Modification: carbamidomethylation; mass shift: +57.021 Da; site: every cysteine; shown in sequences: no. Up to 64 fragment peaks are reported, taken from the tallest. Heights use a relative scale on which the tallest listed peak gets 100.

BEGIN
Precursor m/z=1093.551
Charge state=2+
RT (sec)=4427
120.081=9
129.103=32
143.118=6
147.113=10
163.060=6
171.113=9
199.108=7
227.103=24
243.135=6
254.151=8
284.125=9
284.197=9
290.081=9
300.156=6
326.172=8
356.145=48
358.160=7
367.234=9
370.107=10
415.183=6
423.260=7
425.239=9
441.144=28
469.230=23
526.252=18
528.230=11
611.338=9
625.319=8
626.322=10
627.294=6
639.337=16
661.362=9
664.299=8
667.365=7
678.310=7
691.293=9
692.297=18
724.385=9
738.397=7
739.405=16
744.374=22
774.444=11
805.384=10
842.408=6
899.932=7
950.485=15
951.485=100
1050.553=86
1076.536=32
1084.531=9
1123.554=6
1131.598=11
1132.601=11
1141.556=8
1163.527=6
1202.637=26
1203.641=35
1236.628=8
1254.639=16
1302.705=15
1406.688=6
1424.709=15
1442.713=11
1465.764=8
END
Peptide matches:
#1 ECKPVIDELGISTPEELGIS: 90%
Formula: C94H156N22O35S
Monoisotopic mass: 2185.0824 Da
Matched intensity: 12%
Bonds covered: 6 of 19
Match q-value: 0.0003
Measured neutral mass: 2185.087 Da
Peptide ends: one end was not made by the enzyme
Stretches of unproven order: E1-C2, K3-D7, E8-L9, S12-T13, P14-S20
Peak assignments: 290.081 b2, 744.374 y7, 842.408 b7, 1084.531 b9, 1123.554 b10-H2O, 1141.556 b10, 1236.628 b11-H2O, 1254.639 b11, 1424.709 b13-H2O, 1442.713 b13

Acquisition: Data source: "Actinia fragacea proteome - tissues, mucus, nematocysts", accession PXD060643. In terms of species, the sample is from Actinia fragacea. The sample: extract: SDT buffer protein extract, trypsin digest. Digest: trypsin. Which instrument and fragmentation? Q Exactive HF and HCD.